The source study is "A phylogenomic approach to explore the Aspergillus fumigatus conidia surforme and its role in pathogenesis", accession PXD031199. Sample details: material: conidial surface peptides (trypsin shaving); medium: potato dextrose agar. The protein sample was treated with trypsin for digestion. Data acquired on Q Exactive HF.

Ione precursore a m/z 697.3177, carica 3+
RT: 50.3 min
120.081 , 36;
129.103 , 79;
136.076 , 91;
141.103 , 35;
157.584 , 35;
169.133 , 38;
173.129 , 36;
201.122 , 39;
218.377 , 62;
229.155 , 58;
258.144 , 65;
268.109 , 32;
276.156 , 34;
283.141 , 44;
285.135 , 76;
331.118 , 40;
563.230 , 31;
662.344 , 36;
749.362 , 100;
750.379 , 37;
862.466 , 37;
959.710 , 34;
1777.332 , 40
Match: FHYDYSTANELSSALDEK
Confidence: 90%
Next best: none found
Modifications: none | Monoisotopic mass: 2088.9276 Da | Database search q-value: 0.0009 | Specificity: one end was not made by the enzyme
Matched peaks: 120.081 imm F, 129.103 y1-18, 136.076 imm Y, 173.129 LS-28 internal, 201.122 LS internal, 258.144 y2-18, 276.156 y2, 285.135 b2, 563.230 b4, 662.344 y6, 749.362 y7, 862.466 y8